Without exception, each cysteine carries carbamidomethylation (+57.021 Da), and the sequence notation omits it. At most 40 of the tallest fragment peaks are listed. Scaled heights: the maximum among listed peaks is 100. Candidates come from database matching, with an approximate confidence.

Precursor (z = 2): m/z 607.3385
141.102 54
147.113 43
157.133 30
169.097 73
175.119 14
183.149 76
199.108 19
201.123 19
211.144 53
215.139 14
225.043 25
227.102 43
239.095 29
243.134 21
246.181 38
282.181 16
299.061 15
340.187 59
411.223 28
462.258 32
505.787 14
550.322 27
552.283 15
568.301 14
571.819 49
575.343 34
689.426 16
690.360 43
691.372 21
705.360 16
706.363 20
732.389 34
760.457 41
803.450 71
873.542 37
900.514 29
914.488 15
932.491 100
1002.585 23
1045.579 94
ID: APLELDLSEVK
Match probability: 99%
Modified residues: none; Chemical formula: C54H92N12O19; Intensity explained: 67%; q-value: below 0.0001; Protein match: Uncharacterized protein (B9G79_16275, A0A1Z3NC46); Protein positions: 34-44; Order not shown by the fragments: S8-E9
Peak annotations: {"147.11": "y1+", "246.18": "y2+", "462.26": "y4+", "575.34": "y5+", "690.36": "y6+", "803.45": "y7+", "932.49": "y8+", "1045.58": "y9+", "571.82": "y10++", "169.10": "b2+", "282.18": "b3+", "411.22": "b4+", "914.49": "y8-H2O+", "141.10": "a2+", "183.15": "internal PL-CO", "201.12": "internal LS", "211.14": "internal PL", "215.14": "internal LE-CO", "243.13": "internal LE", "340.19": "internal PLE", "568.30": "internal PLELD"}

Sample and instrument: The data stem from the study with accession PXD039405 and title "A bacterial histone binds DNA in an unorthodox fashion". Sample details: organism: Bdellovibrio bacteriovorus; material: cells; extract: whole cell extract; method: Q Exactive, HCD, 120 min gradient. The sample was digested using trypsin. Acquired with HCD fragmentation.